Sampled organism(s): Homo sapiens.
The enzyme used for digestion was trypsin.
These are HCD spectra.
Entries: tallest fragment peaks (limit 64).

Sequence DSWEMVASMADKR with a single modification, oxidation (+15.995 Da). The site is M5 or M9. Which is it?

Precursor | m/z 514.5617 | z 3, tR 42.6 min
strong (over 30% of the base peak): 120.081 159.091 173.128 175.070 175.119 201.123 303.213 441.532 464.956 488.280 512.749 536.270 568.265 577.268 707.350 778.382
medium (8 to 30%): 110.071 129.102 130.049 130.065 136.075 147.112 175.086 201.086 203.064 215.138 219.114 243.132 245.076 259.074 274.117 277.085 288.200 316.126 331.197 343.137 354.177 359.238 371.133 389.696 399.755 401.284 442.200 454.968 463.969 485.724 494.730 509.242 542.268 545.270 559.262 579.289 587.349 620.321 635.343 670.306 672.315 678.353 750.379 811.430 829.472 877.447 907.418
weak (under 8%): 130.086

y6 at 707.350, y7 at 778.382 and y8 at 877.447 will fit M5 but will not fit M9. The location is M5: DSWEM[Oxidation]VASMADKR.

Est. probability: 0.99
Explained peaks: {"W immonium": 159.091, "a2": 175.070, "y1": 175.119, "b2": 203.064, "internal EM[Oxidation]-18": 259.074, "internal SW": 274.117, "internal EM[Oxidation]": 277.085, "y2": 303.213, "internal WE": 316.126, "y6^2": 354.177, "b3-18": 371.133, "y7^2": 389.696, "y9^2": 512.749, "y10-64^2": 545.270, "y10-18^2": 568.265, "y10^2": 577.268, "y5": 620.321, "y11^2": 670.306, "y6": 707.350, "y7": 778.382, "y8": 877.447}